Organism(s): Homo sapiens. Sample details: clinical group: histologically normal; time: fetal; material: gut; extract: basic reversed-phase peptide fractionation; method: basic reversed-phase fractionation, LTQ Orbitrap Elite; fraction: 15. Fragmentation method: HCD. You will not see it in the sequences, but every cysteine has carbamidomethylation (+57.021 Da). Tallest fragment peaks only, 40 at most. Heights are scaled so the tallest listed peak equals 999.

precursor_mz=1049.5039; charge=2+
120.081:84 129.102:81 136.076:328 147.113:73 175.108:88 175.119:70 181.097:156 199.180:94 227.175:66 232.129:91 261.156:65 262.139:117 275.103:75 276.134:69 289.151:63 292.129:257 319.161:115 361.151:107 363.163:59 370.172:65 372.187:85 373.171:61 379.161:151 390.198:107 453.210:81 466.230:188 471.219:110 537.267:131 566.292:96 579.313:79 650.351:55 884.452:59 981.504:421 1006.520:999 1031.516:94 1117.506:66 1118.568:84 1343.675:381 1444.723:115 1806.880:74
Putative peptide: YQSFQTPQHPSFLFQDK
Confidence in the match: almost certain, 99%
PTMs: none | Chemical formula: C98H136N24O28 | Protein's organism: Homo sapiens | Neutral mass: 2096.993 Da | Residues whose order the peaks leave open: Y1-Q2, F4-Q5, P7-Q8, S11-F12
Assigned peaks:
| m/z | ion |
|---|---|
| 120.081 | imm F |
| 129.102 | y1-H2O |
| 136.076 | imm Y |
| 147.113 | y1 |
| 262.139 | y2 |
| 275.103 | b2-NH3 |
| 276.134 | internal FQ |
| 292.129 | b2 |
| 361.151 | b3-H2O |
| 372.187 | y3-H2O |
| 373.171 | y3-NH3 |
| 379.161 | b3 |
| 390.198 | y3 |
| 537.267 | y4 |
| 650.351 | y5 |
| 884.452 | y7 |
| 981.504 | y8 |
| 1117.506 | b9 |
| 1118.568 | y9 |
| 1343.675 | y11 |
| 1444.723 | y12 |
| 1806.880 | y15 |